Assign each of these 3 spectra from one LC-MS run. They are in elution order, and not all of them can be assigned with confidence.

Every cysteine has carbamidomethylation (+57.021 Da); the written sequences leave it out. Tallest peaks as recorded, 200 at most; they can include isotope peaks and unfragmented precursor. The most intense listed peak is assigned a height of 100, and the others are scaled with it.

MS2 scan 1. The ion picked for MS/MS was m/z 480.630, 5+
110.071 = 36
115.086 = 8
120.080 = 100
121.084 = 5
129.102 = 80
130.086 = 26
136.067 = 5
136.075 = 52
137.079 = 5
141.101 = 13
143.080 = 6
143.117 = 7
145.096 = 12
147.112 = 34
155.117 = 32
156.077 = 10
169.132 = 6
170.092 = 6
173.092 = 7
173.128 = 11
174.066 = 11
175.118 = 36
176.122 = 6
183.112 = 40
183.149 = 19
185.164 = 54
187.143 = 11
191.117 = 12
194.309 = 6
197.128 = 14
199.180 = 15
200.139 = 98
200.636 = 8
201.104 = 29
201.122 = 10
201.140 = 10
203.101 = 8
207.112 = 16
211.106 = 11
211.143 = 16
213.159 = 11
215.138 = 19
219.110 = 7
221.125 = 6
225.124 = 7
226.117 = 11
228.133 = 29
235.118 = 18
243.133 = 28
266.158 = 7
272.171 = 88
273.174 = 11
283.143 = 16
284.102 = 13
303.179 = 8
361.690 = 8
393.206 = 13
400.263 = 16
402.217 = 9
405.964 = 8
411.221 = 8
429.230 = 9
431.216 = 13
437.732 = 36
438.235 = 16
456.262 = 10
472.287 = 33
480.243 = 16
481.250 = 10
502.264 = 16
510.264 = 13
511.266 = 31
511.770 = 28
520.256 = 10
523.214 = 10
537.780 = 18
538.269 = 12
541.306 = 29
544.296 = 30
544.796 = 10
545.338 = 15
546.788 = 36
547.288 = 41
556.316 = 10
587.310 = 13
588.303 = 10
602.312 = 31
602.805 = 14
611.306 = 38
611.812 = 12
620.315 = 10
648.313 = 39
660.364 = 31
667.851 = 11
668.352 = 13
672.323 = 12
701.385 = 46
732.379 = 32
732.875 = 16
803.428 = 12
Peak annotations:
immonium F 120.080
y1-H2O 129.102
y9^2+i 547.288
y10^2 611.306
y9^2 546.788
y7^2 437.732
immonium H 110.071
y1 147.112
y12^2 732.379
y8^2 511.266
y10-H2O^2 602.312
y8^2+i 511.770
y1-NH3 130.086
y9-H2O^2 537.780
y7^2+i 438.235
y3^2 207.112
y8-H2O^2 502.264
y12^2+i 732.875
y10-NH3^2 602.805
y6-H2O^2 393.206
y11^2+i 668.352
y4 510.264
y6 803.428
y9-NH3^2 538.269
y10^2+i 611.812
y11^2 667.851
b2-H2O 211.106
a2 201.122
y7-NH3^2 429.230
y6^2 402.217
immonium F+i 121.084
Leading candidate: N[Deamidated]LTASDMTTELEAFAHRPEHK
How sure: likely, 65%
Alternative assignments: NLTASDMTTELEAFAHRPEHK via the M+1 peak (long shot, 35%)
The extra dalton could be deamidation or an isotope peak.

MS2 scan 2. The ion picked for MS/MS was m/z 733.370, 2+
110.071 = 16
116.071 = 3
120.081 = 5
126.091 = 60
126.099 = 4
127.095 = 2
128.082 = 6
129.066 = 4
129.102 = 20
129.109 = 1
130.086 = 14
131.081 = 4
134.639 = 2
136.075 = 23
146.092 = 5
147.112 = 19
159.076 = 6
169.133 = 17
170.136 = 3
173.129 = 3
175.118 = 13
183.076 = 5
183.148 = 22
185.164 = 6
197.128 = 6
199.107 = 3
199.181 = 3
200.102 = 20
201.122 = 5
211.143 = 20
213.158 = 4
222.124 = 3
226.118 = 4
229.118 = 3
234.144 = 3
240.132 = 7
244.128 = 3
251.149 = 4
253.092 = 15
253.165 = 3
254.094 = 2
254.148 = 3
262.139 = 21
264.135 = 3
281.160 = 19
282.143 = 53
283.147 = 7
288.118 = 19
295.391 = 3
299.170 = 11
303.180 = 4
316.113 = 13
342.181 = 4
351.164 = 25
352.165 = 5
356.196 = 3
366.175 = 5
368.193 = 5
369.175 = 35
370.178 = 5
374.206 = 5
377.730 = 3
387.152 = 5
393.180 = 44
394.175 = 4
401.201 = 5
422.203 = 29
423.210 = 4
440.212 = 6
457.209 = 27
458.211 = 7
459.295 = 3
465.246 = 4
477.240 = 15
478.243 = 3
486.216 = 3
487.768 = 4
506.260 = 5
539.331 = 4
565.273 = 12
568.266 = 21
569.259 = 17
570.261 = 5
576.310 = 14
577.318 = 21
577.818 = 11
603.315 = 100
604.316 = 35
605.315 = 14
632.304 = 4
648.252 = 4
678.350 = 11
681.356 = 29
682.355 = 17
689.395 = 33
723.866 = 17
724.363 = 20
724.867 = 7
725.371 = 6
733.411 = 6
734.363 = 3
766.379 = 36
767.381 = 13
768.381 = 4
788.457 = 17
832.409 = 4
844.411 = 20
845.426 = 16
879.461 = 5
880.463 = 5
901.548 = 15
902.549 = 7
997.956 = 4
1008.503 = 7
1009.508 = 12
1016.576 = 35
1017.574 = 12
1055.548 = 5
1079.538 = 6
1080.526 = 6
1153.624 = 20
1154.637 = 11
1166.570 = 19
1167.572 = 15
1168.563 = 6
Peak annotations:
y5 603.315
y3 393.180
y6 766.379
y5+i 604.316
internal-PIMD 457.209
immonium Y 136.075
y2 262.139
prec-H2O^2 724.363
y1-H2O 129.102
y1 147.112
y10 1166.570
internal-SAE 288.118
y10+i 1167.572
y1-NH3 130.086
y5+2i 605.315
y6+i 767.381
internal-PIMD+i 458.211
y8 1008.503
prec-H2O^2+i 724.867
prec-H2O^2+2i 725.371
y9 1079.538
b9-H2O 1055.548
y4 506.260
internal-IYP 374.206
y7 879.461
y7+i 880.463
internal-SAEI 401.201
y6+2i 768.381
internal-PIM 342.181
y2-H2O 244.128
Leading candidate: [Carbamyl]-QKSAEIYPIMDK
How sure: near certain, 99%

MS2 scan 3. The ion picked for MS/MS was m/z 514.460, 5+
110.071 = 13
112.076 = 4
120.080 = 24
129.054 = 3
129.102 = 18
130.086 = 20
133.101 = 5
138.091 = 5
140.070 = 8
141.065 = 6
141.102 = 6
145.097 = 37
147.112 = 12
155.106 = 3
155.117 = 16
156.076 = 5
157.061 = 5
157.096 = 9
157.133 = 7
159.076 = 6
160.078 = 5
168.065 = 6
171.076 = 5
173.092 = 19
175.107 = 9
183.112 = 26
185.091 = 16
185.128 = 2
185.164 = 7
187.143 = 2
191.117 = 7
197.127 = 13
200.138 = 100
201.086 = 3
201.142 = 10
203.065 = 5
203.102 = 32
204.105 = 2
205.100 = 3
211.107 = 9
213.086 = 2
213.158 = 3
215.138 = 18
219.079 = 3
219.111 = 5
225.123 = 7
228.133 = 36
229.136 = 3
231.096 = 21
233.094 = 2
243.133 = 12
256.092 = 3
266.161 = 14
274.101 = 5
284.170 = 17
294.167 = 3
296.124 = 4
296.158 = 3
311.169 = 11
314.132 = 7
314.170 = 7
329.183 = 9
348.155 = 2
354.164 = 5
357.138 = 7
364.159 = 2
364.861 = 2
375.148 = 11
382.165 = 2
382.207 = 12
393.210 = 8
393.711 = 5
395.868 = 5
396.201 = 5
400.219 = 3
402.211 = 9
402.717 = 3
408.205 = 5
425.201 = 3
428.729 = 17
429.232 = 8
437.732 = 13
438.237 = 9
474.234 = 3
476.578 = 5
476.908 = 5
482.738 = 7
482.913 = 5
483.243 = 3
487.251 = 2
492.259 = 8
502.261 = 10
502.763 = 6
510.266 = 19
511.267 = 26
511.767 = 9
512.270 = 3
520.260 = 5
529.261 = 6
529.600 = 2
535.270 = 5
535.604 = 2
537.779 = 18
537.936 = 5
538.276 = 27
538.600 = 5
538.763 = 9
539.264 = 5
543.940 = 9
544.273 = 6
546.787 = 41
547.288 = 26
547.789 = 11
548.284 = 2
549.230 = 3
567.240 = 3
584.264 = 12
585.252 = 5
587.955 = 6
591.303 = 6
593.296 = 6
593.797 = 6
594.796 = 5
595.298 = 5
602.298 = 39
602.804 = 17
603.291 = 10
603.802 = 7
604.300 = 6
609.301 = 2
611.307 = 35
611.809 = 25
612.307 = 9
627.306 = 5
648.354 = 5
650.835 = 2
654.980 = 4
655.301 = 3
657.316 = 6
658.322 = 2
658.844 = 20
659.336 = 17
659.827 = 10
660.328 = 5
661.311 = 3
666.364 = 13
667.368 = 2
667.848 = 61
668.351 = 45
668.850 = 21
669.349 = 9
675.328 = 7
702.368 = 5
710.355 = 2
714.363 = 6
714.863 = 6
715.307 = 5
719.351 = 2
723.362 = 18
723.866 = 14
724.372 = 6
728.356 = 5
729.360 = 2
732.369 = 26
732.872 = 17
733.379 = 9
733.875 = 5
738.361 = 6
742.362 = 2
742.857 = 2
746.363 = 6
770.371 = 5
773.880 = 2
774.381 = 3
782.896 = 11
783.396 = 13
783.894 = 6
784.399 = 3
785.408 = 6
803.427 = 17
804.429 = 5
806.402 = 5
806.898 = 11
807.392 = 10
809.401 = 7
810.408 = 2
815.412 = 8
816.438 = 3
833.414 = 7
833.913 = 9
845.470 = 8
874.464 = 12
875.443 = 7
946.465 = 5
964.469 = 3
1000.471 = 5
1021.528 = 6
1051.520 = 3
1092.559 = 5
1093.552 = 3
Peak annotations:
internal-NL-CO 200.138
y11^2 667.848
y11^2+i 668.351
y9^2 546.787
y10-H2O^2 602.298
internal-TA-CO 145.097
internal-NL 228.133
y10^2 611.307
internal-TT 203.102
y9-NH3^2 538.276
y9^2+i 547.288
y8^2 511.267
y12^2 732.369
y10^2+i 611.809
immonium F 120.080
internal-TE 231.096
y11^2+2i 668.850
y11-H2O^2 658.844
y1-NH3 130.086
internal-TA 173.092
y4 510.266
y9-H2O^2 537.779
internal-LT 215.138
y12-H2O^2 723.362
y1-H2O 129.102
y11-NH3^2 659.336
y10-H2O^2+i 602.804
y7-H2O^2 428.729
y2 284.170
y6 803.427
y12^2+i 732.872
internal-TT-H2O 185.091
y2-H2O 266.161
y12-H2O^2+i 723.866
y7^2 437.732
y13^2+i 783.396
y5 666.364
immonium H 110.071
internal-LT-H2O 197.127
internal-EL 243.133
y7 874.464
y1 147.112
y13^2 782.896
internal-TASD 375.148
y9^2+2i 547.789
y8-H2O^2 502.261
internal-NL-CO+i 201.142
y12^2+2i 733.379
y6^2 402.211
y7^2+i 438.237
y10^2+2i 612.307
b6^2 329.183
y14^2+i 833.913
y8^2+i 511.767
y11^2+3i 669.349
internal-TT-CO 175.107
y4-H2O 492.259
y6-H2O^2 393.210
y7-H2O^2+i 429.232
internal-LEA 314.170
internal-EL-H2O 225.123
y14^2 833.414
internal-AF-CO 191.117
y12-H2O^2+2i 724.372
y6-H2O 785.408
y13^2+2i 783.894
y8 1021.528
internal-AS-H2O 141.065
internal-AS 159.076
y8-H2O^2+i 502.763
y9 1092.559
y6+i 804.429
internal-HRPE 520.260
internal-SD 203.065
y6-H2O^2+i 393.711
y5-H2O 648.354
y12^2+3i 733.875
internal-AF 219.111
internal-ASD 274.101
internal-HR 294.167
y13-NH3^2 774.381
internal-ASD-H2O 256.092
internal-EA 201.086
internal-NLTA 400.219
internal-LEA-H2O 296.158
internal-FAHR 512.270
internal-MT-CO 205.100
y13^2+3i 784.399
internal-NL+i 229.136
y5+i 667.368
internal-TE-H2O 213.086
b19^3 719.351
internal-LT-CO 187.143
internal-PEH 364.159
internal-TT+i 204.105
y9^3 364.861
y13-H2O^2 773.880
internal-MT 233.094
internal-EAF 348.155
Leading candidate: [Acetyl]-KNLTASDMTTELEAFAHRPEHK
How sure: very likely, 90%

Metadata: Derived from Homo sapiens. Enzymatic digestion was performed using trypsin. Fragmentation technique: HCD.